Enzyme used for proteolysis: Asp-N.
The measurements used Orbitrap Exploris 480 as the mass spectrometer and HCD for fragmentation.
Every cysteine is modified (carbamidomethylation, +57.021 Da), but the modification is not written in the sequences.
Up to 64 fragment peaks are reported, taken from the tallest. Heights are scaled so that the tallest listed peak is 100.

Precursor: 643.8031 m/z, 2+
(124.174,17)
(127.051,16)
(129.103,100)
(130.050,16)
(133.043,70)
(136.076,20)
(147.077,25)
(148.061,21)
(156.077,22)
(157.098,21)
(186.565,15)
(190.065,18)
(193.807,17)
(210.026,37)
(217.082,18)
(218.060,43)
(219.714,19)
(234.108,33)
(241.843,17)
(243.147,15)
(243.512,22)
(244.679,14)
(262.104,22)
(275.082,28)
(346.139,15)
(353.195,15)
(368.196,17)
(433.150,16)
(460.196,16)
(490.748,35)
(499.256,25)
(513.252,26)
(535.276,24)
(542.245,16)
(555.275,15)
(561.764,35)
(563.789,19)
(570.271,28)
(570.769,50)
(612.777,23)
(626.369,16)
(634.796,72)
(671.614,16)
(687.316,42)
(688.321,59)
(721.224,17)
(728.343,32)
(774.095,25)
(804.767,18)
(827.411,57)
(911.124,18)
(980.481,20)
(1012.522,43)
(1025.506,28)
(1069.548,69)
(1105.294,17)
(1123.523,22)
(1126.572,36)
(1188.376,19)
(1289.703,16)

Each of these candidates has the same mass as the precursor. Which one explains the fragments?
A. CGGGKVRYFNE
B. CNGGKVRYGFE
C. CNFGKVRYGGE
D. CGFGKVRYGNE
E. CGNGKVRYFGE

A

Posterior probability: 99%
Peak annotations:
mz,ion
130.050,y1-H2O+
133.043,a1+
136.076,imm Y
148.061,y1+
190.065,a2+
218.060,b2+
243.147,int. GGK
262.104,y2+
275.082,b3+
460.196,b5+
513.252,b9++
535.276,y9++
542.245,b6-NH3+
555.275,y10-NH3++
561.764,b10-NH3++
563.789,y10++
570.271,b10++
634.796,prec-H2O++
728.343,y5+
827.411,y6+
1012.522,y8+
1025.506,b9+
1069.548,y9+
1126.572,y10+